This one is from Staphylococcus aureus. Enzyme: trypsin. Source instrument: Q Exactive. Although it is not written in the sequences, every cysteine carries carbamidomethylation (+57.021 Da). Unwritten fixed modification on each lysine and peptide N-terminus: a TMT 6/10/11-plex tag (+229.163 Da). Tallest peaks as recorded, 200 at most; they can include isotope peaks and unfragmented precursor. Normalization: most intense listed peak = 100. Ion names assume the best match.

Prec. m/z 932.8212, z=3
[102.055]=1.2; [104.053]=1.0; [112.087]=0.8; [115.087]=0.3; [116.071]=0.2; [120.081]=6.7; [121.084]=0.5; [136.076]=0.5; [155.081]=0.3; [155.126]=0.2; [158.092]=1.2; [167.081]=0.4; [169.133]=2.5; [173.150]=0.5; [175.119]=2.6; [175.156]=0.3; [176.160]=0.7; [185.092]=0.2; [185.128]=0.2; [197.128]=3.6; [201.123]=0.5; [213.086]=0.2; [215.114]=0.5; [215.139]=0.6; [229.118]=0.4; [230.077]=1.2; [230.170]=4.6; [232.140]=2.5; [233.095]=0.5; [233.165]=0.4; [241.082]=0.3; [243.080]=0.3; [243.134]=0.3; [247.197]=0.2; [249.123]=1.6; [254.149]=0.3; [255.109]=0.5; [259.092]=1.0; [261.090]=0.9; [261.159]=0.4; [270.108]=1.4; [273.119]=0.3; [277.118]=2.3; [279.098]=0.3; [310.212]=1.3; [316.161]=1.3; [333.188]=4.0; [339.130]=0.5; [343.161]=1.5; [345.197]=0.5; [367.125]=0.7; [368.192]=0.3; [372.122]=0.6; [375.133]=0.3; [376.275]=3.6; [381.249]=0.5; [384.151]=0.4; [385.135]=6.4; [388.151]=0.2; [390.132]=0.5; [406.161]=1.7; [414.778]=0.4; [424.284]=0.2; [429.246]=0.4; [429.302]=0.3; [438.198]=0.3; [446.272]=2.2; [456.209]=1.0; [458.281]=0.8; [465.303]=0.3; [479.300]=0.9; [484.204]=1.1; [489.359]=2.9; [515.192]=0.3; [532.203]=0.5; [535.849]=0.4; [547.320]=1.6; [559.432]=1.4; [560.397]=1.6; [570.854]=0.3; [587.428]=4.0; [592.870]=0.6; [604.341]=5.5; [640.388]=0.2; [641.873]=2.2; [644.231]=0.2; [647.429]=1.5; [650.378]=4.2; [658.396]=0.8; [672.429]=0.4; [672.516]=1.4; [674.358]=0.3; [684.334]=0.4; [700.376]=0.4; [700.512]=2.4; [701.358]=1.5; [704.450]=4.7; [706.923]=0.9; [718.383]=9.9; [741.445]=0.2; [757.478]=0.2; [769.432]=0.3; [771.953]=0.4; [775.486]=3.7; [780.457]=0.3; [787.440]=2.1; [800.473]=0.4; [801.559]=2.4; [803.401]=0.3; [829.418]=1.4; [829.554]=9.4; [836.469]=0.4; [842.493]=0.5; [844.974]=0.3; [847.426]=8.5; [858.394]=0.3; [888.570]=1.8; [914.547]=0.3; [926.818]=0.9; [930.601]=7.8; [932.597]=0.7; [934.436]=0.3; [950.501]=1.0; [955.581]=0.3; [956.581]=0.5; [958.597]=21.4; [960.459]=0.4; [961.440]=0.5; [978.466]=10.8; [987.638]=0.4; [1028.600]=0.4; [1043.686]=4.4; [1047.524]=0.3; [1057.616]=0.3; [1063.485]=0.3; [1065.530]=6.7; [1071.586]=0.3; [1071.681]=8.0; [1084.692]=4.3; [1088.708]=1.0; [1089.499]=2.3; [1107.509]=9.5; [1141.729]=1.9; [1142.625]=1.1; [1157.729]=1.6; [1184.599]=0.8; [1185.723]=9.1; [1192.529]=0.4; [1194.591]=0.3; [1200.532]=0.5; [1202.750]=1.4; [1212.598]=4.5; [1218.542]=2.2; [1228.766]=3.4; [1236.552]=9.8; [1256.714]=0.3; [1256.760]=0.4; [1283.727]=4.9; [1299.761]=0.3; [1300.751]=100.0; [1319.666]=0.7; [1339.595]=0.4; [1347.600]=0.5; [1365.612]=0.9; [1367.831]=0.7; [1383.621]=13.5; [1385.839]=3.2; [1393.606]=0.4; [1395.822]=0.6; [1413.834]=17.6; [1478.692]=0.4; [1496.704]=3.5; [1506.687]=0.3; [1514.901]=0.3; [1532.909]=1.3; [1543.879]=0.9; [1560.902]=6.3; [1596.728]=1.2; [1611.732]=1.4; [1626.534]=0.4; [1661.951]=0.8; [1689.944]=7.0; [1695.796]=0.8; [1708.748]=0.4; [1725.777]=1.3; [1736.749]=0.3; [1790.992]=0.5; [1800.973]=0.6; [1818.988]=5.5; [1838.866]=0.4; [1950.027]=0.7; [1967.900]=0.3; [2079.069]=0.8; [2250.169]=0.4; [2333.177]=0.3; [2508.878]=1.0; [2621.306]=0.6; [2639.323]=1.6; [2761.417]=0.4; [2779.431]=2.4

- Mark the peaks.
  175.12,y(1)+
232.14,y(2)+
333.19,y(3)+
446.27,y(4)+
547.32,y(5)+
604.34,y(6)+
718.38,y(7)+
847.43,y(8)+
978.47,y(9)+
1107.51,y(10)+
1236.55,y(11)+
1383.62,y(12)+
1496.70,y(13)+
1611.73,y(14)+
1725.78,y(15)+
1838.87,y(16)+
1967.90,y(17)+
587.43,b(1)+
700.51,b(2)+
829.55,b(3)+
958.60,b(4)+
1071.68,b(5)+
1185.72,b(6)+
1300.75,b(7)+
1413.83,b(8)+
1560.90,b(9)+
1689.94,b(10)+
1818.99,b(11)+
1950.03,b(12)+
2079.07,b(13)+
158.09,y(1)-NH3+
215.11,y(2)-NH3+
316.16,y(3)-NH3+
429.25,y(4)-NH3+
700.38,y(7)-H2O+
701.36,y(7)-NH3+
829.42,y(8)-H2O+
960.46,y(9)-H2O+
961.44,y(9)-NH3+
1089.50,y(10)-H2O+
1218.54,y(11)-H2O+
1365.61,y(12)-H2O+
1478.69,y(13)-H2O+
1708.75,y(15)-NH3+
1283.73,b(7)-NH3+
641.87,b(7)-H2O++
1395.82,b(8)-H2O+
1543.88,b(9)-NH3+
771.95,b(9)-H2O++
836.47,b(10)-H2O++
1800.97,b(11)-H2O+
2333.18,b(16)-H2O+
559.43,a(1)+
672.52,a(2)+
801.56,a(3)+
930.60,a(4)+
1043.69,a(5)+
1157.73,a(6)+
1385.84,a(8)+
1532.91,a(9)+
1661.95,a(10)+
1790.99,a(11)+
926.82,precursor-H2O+++
197.13,internal TI-H2O
201.12,internal DI-CO
215.14,internal TI
229.12,internal DI
230.08,internal ND
233.10,internal EM-CO
233.17,internal IF-CO
241.08,internal EE-H2O
243.08,internal EM-H2O
243.13,internal LE
249.12,internal FE-CO
255.11,internal NGT-H2O
259.09,internal EE
261.09,internal EM
261.16,internal IF
273.12,internal NGT
277.12,internal FE
343.16,internal IND
372.12,internal EEM-H2O
375.13,internal MEN
388.15,internal FEE-H2O
390.13,internal EEM
406.16,internal FEE
102.06,Imm-E
104.05,Imm-M
112.09,Imm-R-NH3
120.08,Imm-F
230.17,intact tag
121.08,Imm-F iso1

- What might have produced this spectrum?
  KLEEINDIFEEMENGTITGR
Assignment confidence: 99%

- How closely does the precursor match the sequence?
  0.0 ppm, based on a calculated m/z of 932.8212.

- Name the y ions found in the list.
  y1, y2, y3, y4, y5, y6, y7, y8, y9, y10, y11, y12, y13, y14, y15, y16 and y17.

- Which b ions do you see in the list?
  b1, b2, b3, b4, b5, b6, b7, b8, b9, b10, b11, b12 and b13.